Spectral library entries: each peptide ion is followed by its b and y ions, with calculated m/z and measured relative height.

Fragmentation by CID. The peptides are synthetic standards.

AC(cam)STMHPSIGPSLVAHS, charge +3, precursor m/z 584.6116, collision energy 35
1) [207.111,1] (y4^2)
2) [232.075,8] (b2)
3) [243.109,1] (y2)
4) [263.653,1] (y5^2)
5) [307.169,1] (y6^2)
6) [314.146,1] (y3)
7) [319.107,1] (b3)
8) [355.695,6] (y7^2)
9) [384.206,4] (y8^2)
10) [393.157,1] (b7^2)
11) [413.214,6] (y4)
12) [420.155,1] (b4)
13) [436.673,1] (b8^2)
14) [440.748,1] (y9^2)
15) [484.264,3] (y10^2)
16) [493.215,3] (b9^2)
17) [521.726,3] (b10^2)
18) [526.298,3] (y5)
19) [532.790,7] (y11^2)
20) [551.195,5] (b5)
21) [570.252,3] (b11^2)
22) [601.320,2] (y12^2)
23) [613.330,2] (y6)
24) [613.768,2] (b12^2)
25) [666.840,4] (y13^2)
26) [670.310,2] (b13^2)
27) [688.254,2] (b6)
28) [710.383,5] (y7)
29) [717.364,11] (y14^2)
30) [719.844,1] (b14^2)
31) [755.363,5] (b15^2)
32) [760.880,100] (y15^2)
33) [767.405,5] (y8)
34) [785.307,1] (b7)
35) [823.893,1] (b16^2)
36) [840.895,1] (y16^2)
37) [872.339,1] (b8)
38) [880.489,1] (y9)
39) [967.521,1] (y10)
40) [985.423,2] (b9)
41) [1042.444,2] (b10)
42) [1064.573,2] (y11)
43) [1201.632,1] (y12)
44) [1226.529,1] (b12)

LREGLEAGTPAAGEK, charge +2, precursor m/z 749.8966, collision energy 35
1) [270.192,11] (b2)
2) [276.155,7] (y2)
3) [333.177,24] (y3)
4) [337.179,3] (y7^2)
5) [385.214,2] (b7^2)
6) [399.235,4] (b3)
7) [401.209,1] (y9^2)
8) [404.214,23] (y4)
9) [456.257,3] (b4)
10) [464.248,1] (b9^2)
11) [465.730,3] (y10^2)
12) [475.251,6] (y5)
13) [512.775,3] (b10^2)
14) [522.272,1] (y11^2)
15) [548.293,5] (b11^2)
16) [550.783,2] (y12^2)
17) [569.341,13] (b5)
18) [572.304,100] (y6)
19) [583.812,6] (b12^2)
20) [612.323,3] (b13^2)
21) [615.304,5] (y13^2)
22) [673.352,8] (y7)
23) [676.844,9] (b14^2)
24) [693.355,12] (y14^2)
25) [698.383,49] (b6)
26) [730.373,27] (y8)
27) [769.420,15] (b7)
28) [801.410,37] (y9)
29) [826.442,8] (b8)
30) [927.489,89] (b9)
31) [930.453,11] (y10)
32) [1024.542,2] (b10)
33) [1043.537,4] (y11)
34) [1095.579,33] (b11)
35) [1100.558,15] (y12)
36) [1166.616,51] (b12)
37) [1223.638,24] (b13)
38) [1229.601,17] (y13)
39) [1352.680,51] (b14)

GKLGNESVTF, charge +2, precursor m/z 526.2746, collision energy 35
1) [166.086,28] (y1)
2) [186.124,9] (b2)
3) [267.134,80] (y2)
4) [299.208,3] (b3)
5) [300.161,1] (b6^2)
6) [356.229,5] (b4)
7) [366.202,3] (y3)
8) [393.211,1] (b8^2)
9) [443.735,18] (b9^2)
10) [453.234,15] (y4)
11) [470.272,6] (b5)
12) [497.764,2] (y9^2)
13) [582.277,12] (y5)
14) [599.315,20] (b6)
15) [686.347,7] (b7)
16) [696.320,5] (y6)
17) [753.341,5] (y7)
18) [785.415,100] (b8)
19) [866.425,17] (y8)
20) [886.463,86] (b9)

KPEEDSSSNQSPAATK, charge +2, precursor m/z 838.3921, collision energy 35
1) [248.160,6] (y2)
2) [319.198,13] (y3)
3) [355.198,5] (b3)
4) [390.235,4] (y4)
5) [452.230,1] (y9^2)
6) [484.240,8] (b4)
7) [487.287,68] (y5)
8) [539.262,2] (y11^2)
9) [574.320,32] (y6)
10) [599.267,51] (b5)
11) [661.297,5] (y13^2)
12) [679.297,1] (b13^2)
13) [686.299,11] (b6)
14) [702.378,12] (y7)
15) [714.815,6] (b14^2)
16) [725.818,9] (y14^2)
17) [765.339,39] (b15^2)
18) [773.331,11] (b7)
19) [774.345,80] (y15^2)
20) [816.421,26] (y8)
21) [860.363,7] (b8)
22) [903.453,23] (y9)
23) [974.406,15] (b9)
24) [990.485,23] (y10)
25) [1077.517,100] (y11)
26) [1102.465,40] (b10)
27) [1189.497,82] (b11)
28) [1192.544,26] (y12)
29) [1286.550,2] (b12)
30) [1321.587,36] (y13)
31) [1357.587,19] (b13)
32) [1428.624,32] (b14)
33) [1450.629,38] (y14)
34) [1529.671,15] (b15)
35) [1547.682,28] (y15)

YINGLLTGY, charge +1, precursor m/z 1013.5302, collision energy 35
1) [340.150,3] (y3)
2) [391.198,8] (b3)
3) [448.219,23] (b4)
4) [453.234,10] (y4)
5) [561.303,52] (b5)
6) [566.318,4] (y5)
7) [623.340,10] (y6)
8) [674.387,64] (b6)
9) [737.383,28] (y7)
10) [775.435,86] (b7)
11) [832.456,100] (b8)
12) [850.467,5] (y8)

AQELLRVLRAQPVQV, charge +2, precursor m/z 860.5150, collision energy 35
1) [329.146,7] (b3)
2) [345.213,2] (y3)
3) [405.745,1] (b7^2)
4) [442.230,26] (b4)
5) [442.266,26] (y4)
6) [505.311,2] (y9^2)
7) [540.338,8] (b9^2)
8) [555.314,8] (b5)
9) [570.325,11] (y5)
10) [575.856,6] (b10^2)
11) [583.362,2] (y10^2)
12) [639.886,24] (b11^2)
13) [639.904,24] (y11^2)
14) [641.362,8] (y6)
15) [688.412,9] (b12^2)
16) [696.446,52] (y12^2)
17) [711.415,25] (b6)
18) [737.946,18] (b13^2)
19) [797.463,16] (y7)
20) [801.976,100] (b14^2)
21) [910.547,8] (y8)
22) [923.567,17] (b8)
23) [1009.615,34] (y9)
24) [1079.668,12] (b9)
25) [1150.705,5] (b10)
26) [1165.716,2] (y10)
27) [1278.764,1] (b11)
28) [1278.800,1] (y11)
29) [1375.817,2] (b12)

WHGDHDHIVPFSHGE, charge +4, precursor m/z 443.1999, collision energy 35
1) [148.060,1] (y1)
2) [191.087,1] (b3^2)
3) [205.082,1] (y2)
4) [215.090,1] (y4^2)
5) [250.098,1] (b6^3)
6) [317.130,1] (b5^2)
7) [324.146,2] (b2)
8) [333.479,3] (b8^3)
9) [337.151,100] (y6^2)
10) [341.507,2] (y9^3)
11) [342.141,1] (y3)
12) [366.502,61] (b9^3)
13) [379.849,1] (y10^3)
14) [381.167,1] (b3)
15) [386.685,5] (y7^2)
16) [398.853,2] (b10^3)
17) [425.535,7] (y11^3)
18) [429.173,9] (y4)
19) [443.173,1] (b7^2)
20) [443.227,1] (y8^2)
21) [447.876,1] (b11^3)
22) [463.878,1] (y12^3)
23) [476.886,1] (b12^3)
24) [482.885,1] (y13^3)
25) [496.194,1] (b4)
26) [499.715,31] (b8^2)
27) [522.573,1] (b13^3)
28) [528.571,3] (y14^3)
29) [541.580,4] (b14^3)
30) [549.249,57] (b9^2)
31) [569.270,1] (y10^2)
32) [576.241,3] (y5)
33) [597.776,1] (b10^2)
34) [633.253,1] (b5)
35) [671.310,1] (b11^2)
36) [673.294,37] (y6)
37) [695.313,1] (y12^2)
38) [748.280,1] (b6)
39) [772.362,1] (y7)
40) [783.355,1] (b13^2)
41) [885.339,1] (b7)
42) [885.446,1] (y8)
43) [998.423,1] (b8)

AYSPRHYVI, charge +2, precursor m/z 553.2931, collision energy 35
1) [231.170,3] (y2)
2) [235.108,7] (b2)
3) [266.150,1] (y4^2)
4) [288.150,1] (b5^2)
5) [322.140,4] (b3)
6) [344.200,1] (y5^2)
7) [356.680,4] (b6^2)
8) [392.727,3] (y6^2)
9) [394.234,1] (y3)
10) [436.243,22] (y7^2)
11) [438.212,40] (b7^2)
12) [487.746,100] (b8^2)
13) [517.775,3] (y8^2)
14) [531.293,4] (y4)
15) [575.294,1] (b5)
16) [687.394,1] (y5)
17) [712.353,10] (b6)
18) [784.446,14] (y6)
19) [871.478,12] (y7)
20) [875.416,11] (b7)
21) [974.484,2] (b8)
22) [1034.542,1] (y8)